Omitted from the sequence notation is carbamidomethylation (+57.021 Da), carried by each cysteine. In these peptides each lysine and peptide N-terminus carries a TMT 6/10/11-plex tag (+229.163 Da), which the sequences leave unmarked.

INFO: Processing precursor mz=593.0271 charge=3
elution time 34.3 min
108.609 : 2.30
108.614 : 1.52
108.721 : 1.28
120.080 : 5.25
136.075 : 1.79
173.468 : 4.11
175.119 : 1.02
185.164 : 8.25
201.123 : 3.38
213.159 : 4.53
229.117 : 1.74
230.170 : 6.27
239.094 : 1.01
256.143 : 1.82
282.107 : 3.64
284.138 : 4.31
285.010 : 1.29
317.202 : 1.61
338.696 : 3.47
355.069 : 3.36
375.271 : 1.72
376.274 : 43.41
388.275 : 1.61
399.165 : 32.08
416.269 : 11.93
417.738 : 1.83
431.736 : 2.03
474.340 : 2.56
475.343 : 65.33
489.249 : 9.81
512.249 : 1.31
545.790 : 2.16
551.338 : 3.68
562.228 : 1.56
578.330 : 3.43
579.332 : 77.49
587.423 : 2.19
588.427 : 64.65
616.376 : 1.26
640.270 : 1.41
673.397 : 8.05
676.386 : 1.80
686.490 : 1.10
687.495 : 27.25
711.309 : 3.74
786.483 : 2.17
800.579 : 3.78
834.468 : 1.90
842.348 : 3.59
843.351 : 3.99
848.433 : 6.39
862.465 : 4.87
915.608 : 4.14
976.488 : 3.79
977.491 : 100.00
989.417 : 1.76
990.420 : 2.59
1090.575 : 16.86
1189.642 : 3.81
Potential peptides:
- SVYPWDIVLVK - 99%
Mods: only the fixed ones
Theoretical neutral mass: 1776.0591 Da
Intensity explained: 84%
Bond coverage: 10 of 10
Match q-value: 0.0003
Source protein: Eukaryotic translation initiation factor 3 subunit D (CTHT_0003590, G0RZN4)
Organism: Chaetomium thermophilum
Neutral mass: 1776.059 Da
Residues whose order the peaks leave open: none
Peak labels: b6 = 977.491; b3 = 579.332; y2 = 475.343; y3 = 588.427; y1 = 376.274; PWD internal = 399.165; y4 = 687.495; b7 = 1090.575; b2 = 416.269; IV-28 internal = 185.164; tag ion = 230.170; b5 = 862.465; IV internal = 213.159; PW internal = 284.138; y6 = 915.608; b8 = 1189.642; y5 = 800.579; DI-28 internal = 201.123; a5 = 834.468; PW-28 internal = 256.143; b4 = 676.386; imm. Y = 136.075; DI internal = 229.117; b1 = 317.202; a2 = 388.275; YPWD internal = 562.228; PWDI internal = 512.249

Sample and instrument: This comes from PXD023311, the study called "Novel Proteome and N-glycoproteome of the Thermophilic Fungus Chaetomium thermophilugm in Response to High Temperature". The sample material stems from Thermochaetoides thermophila. The sample: strain: CGMCC 3.17990; material: mycelium; medium: CCM medium; time: 3 days growth; temperature: 30, 50 and 55 °C mixed in one TMT set; fraction: 4. Cleavage enzyme: trypsin. Fragmentation: HCD; instrument: Q Exactive Plus.